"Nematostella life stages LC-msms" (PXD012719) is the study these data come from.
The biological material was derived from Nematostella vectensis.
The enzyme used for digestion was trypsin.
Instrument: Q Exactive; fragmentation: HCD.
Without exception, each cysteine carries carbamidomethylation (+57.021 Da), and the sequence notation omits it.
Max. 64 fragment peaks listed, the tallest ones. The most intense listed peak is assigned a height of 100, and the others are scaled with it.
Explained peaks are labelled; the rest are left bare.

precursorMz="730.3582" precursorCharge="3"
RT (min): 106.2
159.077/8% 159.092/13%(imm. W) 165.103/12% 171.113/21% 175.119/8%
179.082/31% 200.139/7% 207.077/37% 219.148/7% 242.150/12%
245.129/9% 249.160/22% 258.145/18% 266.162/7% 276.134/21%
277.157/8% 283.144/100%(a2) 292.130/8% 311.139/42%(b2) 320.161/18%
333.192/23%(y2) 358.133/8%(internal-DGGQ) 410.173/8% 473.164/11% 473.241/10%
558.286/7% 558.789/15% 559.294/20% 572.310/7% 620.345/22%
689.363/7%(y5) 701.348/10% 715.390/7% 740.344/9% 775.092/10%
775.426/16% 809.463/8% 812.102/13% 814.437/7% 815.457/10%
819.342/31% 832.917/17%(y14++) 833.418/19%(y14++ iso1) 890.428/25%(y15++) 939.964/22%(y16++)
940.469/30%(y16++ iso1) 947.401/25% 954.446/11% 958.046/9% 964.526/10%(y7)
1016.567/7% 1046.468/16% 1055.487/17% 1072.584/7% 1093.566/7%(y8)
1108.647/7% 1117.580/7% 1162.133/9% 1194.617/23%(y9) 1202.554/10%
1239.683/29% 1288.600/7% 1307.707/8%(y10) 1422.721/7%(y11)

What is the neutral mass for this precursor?
2188.053 Da [(m/z − 1.00728) × 3].

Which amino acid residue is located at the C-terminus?
Lysine, K.

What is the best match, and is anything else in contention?
YFVDGGQDITEFKENIWK
How sure: 99%
Close rivals: none close

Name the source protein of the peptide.
Acyl-coenzyme A oxidase (NEMVEDRAFT_v1g237514, A7STV6), residues 35 to 52.